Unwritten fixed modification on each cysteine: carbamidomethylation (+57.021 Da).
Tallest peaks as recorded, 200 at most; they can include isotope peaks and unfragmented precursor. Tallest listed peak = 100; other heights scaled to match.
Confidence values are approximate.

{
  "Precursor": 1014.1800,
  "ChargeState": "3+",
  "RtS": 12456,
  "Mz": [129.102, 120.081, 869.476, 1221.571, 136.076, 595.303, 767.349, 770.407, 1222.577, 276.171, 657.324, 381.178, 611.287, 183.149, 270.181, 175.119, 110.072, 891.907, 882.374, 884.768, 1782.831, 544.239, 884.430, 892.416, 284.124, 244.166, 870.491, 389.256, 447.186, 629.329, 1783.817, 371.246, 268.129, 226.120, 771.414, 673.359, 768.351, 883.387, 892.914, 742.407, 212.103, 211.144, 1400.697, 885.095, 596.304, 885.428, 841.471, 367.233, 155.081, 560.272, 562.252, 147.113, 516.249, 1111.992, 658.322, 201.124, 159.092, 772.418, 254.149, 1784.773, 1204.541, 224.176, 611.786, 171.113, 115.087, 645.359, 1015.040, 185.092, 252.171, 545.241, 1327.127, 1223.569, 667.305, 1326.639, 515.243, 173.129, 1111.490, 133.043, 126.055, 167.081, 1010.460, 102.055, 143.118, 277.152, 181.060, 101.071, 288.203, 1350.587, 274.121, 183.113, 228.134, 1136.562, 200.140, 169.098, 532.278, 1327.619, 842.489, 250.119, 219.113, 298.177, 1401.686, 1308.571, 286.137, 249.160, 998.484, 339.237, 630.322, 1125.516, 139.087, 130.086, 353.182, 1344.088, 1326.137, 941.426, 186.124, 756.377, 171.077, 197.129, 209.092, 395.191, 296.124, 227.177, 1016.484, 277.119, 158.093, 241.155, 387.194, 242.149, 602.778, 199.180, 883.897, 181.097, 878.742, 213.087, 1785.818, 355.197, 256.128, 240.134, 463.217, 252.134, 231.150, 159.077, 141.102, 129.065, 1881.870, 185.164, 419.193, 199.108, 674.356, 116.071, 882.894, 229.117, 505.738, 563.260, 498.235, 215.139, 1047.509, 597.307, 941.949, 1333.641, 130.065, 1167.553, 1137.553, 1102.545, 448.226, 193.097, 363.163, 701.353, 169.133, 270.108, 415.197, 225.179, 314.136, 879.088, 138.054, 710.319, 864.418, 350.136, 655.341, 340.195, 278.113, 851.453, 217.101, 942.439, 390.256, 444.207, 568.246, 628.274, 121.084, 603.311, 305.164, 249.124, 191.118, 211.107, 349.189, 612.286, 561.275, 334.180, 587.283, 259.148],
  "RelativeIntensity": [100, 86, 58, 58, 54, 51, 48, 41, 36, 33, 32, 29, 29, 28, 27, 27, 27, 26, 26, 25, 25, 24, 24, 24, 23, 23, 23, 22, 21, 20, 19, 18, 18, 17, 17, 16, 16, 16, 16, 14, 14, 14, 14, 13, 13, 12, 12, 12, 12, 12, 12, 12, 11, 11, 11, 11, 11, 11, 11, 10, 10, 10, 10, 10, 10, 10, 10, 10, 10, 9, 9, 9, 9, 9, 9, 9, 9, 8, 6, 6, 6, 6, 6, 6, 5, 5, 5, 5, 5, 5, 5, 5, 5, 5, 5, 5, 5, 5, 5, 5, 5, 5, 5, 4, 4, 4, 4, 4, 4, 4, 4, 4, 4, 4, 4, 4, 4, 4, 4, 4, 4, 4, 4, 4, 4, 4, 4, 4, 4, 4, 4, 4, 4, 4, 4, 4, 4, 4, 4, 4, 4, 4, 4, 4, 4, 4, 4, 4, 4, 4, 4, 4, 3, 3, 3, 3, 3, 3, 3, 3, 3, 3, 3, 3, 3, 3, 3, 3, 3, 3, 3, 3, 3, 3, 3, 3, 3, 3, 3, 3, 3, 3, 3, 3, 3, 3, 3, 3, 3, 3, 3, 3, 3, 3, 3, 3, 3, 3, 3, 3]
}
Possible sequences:
- FKLPPGEYILVPSTFEPNKDGDFCIR picked at isotope +1 90%
Mods: only the fixed ones | Chemical formula: C141H211N33O40S | From protein: Calpain-2 catalytic subunit (CAPN2, P17655) | Position in protein: 475-500 | Organism: Homo sapiens | Neutral mass: 3039.518 Da (M+1 peak) | Stretches of unproven order: F1-K2, P4-L10, P12-F15, P17-N18
Fragment matches: 102.06: immonium E, 120.08: immonium F, 121.08: immonium F M+1, 133.04: immonium C(cam), 136.08: immonium Y, 158.09: y1-NH3, 175.12: y1, 186.12: b3-H2O²⁺, 252.13: int PPG, 259.15: b2-NH3, 268.13: int PST-H2O, 276.17: b2, 284.12: int PGE, 286.14: int PST, 288.20: y2, 339.24: int KLP, 340.20: int PNK, 350.14: int GEY, 371.25: b3-H2O, 381.18: int PPGE, 389.26: b3, 390.26: b3 M+1, 447.19: int PGEY, 448.23: y3, 463.22: int GEYI, 505.74: y8²⁺, 544.24: int PPGEY, 545.24: int PPGEY M+1, 560.27: int PGEYI, 561.28: int PGEYI M+1, 562.25: int PSTFE, 563.26: int PSTFE M+1, 595.30: y4, 596.30: y4 M+1, 597.31: y4 M+2, 602.78: y10-NH3²⁺, 611.29: y10²⁺, 611.79: y10²⁺ M+1, 612.29: y10²⁺ M+2, 657.32: int PPGEYI, 658.32: int PPGEYI M+1, 667.31: y11-NH3²⁺, 710.32: y5, 767.35: y6, 768.35: y6 M+1, 882.37: y7, 882.89: y15-H2O²⁺, 884.43: y23³⁺, 884.77: y23³⁺ M+1, 885.10: y23³⁺ M+2, 885.43: y23³⁺ M+3, 891.91: y15²⁺, 892.42: y15²⁺ M+1, 892.91: y15²⁺ M+2, 941.43: y16²⁺, 1010.46: y8, 1204.54: y10-NH3, 1221.57: y10, 1222.58: y10 M+1, 1326.14: y23²⁺, 1326.64: y23²⁺ M+1, 1350.59: y11, 1782.83: y15, 1881.87: y16

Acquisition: Organism of origin: Homo sapiens. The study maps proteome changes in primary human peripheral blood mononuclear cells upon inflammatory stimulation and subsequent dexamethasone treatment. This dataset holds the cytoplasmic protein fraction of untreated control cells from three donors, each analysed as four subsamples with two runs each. The sample: material: peripheral blood mononuclear cells; treatment: untreated control; extract: cytoplasmic proteins; method: LC-MS/MS, Q Exactive. enzyme=trypsin. How were the ions fragmented? By HCD.